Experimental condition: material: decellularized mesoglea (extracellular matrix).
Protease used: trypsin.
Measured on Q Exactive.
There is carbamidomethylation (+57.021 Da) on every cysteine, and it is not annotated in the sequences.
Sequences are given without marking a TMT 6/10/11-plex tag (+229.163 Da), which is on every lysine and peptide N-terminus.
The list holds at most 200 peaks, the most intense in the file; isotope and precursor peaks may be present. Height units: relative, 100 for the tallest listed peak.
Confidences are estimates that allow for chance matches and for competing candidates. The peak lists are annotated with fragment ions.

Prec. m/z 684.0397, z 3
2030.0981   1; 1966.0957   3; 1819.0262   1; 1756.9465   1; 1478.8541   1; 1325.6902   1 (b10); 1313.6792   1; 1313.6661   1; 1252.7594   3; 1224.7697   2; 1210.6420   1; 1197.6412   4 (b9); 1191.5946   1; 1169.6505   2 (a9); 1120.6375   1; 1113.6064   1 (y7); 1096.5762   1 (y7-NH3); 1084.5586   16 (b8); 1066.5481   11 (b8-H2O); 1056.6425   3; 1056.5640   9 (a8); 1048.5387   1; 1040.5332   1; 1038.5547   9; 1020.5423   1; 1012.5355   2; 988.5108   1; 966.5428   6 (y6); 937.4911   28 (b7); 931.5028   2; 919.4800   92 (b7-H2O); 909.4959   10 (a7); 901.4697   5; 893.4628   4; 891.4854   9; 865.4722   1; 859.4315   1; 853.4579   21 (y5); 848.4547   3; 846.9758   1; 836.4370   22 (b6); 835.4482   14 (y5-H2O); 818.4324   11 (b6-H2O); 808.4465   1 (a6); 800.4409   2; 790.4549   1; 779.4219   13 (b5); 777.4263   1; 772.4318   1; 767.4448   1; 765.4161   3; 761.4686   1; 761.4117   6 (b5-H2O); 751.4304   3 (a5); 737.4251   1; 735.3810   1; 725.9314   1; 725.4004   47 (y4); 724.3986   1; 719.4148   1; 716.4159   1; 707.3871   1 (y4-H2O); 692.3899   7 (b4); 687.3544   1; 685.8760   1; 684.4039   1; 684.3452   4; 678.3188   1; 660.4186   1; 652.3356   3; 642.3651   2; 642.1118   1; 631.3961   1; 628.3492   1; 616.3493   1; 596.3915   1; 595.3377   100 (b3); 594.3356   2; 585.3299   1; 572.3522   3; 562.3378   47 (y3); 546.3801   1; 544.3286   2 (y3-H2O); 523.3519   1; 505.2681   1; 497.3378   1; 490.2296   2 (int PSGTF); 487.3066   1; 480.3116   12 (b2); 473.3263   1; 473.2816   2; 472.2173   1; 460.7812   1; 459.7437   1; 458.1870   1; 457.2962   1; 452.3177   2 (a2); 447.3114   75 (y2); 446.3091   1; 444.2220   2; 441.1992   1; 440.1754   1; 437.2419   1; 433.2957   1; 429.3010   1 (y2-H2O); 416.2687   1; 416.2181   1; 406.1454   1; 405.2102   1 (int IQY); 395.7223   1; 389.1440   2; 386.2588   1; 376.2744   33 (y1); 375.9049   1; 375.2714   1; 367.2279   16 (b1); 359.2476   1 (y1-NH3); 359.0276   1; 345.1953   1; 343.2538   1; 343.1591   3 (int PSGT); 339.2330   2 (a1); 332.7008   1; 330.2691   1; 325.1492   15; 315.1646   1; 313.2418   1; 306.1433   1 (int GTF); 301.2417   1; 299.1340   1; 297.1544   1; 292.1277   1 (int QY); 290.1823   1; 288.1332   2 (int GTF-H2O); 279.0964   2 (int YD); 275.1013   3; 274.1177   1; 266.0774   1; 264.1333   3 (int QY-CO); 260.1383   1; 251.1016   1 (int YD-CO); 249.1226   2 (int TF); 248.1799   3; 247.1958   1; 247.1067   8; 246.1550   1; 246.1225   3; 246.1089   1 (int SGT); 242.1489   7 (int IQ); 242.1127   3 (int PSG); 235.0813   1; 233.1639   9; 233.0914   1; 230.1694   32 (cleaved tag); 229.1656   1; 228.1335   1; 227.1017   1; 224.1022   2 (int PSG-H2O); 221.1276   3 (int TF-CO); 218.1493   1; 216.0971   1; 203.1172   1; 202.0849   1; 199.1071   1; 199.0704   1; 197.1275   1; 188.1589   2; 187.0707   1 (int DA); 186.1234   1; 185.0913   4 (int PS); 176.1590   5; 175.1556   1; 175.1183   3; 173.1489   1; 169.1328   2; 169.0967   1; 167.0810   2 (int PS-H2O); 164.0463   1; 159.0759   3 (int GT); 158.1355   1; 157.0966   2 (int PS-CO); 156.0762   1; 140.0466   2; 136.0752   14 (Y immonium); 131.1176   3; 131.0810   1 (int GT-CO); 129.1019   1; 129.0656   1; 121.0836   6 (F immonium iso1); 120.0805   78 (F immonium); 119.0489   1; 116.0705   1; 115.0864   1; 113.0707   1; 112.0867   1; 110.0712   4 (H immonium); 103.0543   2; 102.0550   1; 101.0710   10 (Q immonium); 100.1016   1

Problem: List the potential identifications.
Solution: HLDPSGTFIQYDAK
Match probability: 0.99

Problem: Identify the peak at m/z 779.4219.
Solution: m/z 779.4219 corresponds to b5, i.e. the first 5 residues (HLDPS), charge 1+.